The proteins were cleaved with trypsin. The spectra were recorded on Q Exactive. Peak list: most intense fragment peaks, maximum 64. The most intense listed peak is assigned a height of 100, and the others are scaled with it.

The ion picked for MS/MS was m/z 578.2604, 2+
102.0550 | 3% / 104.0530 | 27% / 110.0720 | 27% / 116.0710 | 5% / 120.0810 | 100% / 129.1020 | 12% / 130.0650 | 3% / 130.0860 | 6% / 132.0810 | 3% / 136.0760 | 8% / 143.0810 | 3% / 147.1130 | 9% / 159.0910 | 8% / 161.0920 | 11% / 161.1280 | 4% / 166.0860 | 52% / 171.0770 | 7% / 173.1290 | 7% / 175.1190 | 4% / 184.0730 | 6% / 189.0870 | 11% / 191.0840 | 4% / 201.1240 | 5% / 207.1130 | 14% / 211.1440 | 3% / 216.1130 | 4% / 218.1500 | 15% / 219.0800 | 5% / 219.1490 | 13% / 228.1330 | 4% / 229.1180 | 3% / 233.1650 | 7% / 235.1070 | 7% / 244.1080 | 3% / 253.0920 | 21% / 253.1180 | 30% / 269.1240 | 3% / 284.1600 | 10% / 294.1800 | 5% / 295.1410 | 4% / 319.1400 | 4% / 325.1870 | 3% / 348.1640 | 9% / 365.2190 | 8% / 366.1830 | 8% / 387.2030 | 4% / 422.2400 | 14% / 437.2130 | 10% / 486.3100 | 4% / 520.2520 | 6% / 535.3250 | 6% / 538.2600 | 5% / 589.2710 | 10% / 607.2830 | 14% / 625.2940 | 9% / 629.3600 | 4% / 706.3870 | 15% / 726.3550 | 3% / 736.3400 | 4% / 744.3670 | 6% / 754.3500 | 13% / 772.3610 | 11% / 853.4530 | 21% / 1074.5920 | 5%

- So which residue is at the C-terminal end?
  It is phenylalanine (F).

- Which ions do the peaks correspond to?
  166.09 is y(1), 253.12 is y(2), 253.09 is b(2), 437.21 is b(4), 538.26 is b(5), 625.29 is b(6), 772.36 is b(7), 235.11 is y(2)-18, 348.16 is b(3)-18, 520.25 is b(5)-18, 607.28 is b(6)-18, 754.35 is b(7)-18, 744.37 is a(7), 161.09 is int TS-28, 171.08 is int TS-18, 189.09 is int TS, 191.08 is int MS-28, 201.12 is int DL-28, 219.08 is int MS, 229.12 is int DL, 104.05 is imm(M), 110.07 is imm(H), 120.08 is imm(F)

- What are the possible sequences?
  HDLATSFMSF
Posterior probability: 99%

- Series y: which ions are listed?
  y1 and y2.

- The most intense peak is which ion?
  The ion imm(F) gives the peak at m/z 120.0810; it corresponds to the immonium ion of phenylalanine.